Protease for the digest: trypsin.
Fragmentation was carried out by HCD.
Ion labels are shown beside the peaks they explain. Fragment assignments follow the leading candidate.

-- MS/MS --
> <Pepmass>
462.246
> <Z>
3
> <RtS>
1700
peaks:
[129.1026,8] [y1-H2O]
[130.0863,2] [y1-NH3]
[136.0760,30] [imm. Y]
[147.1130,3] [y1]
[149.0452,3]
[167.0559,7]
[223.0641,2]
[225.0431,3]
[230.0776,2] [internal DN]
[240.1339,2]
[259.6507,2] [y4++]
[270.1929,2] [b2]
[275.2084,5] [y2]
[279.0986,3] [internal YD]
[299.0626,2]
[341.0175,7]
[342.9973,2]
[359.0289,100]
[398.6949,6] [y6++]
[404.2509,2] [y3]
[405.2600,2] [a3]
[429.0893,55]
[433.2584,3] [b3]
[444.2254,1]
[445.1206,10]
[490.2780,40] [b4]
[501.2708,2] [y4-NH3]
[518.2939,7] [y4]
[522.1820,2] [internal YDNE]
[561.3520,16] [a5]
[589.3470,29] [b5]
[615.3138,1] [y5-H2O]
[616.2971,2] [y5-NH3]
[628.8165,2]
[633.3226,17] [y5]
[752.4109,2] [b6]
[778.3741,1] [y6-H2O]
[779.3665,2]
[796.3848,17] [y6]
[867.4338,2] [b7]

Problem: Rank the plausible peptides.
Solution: RLYGVYDNEKK
Estimated confidence: confident, 99%

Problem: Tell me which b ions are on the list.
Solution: b2, b3, b4, b5, b6 and b7.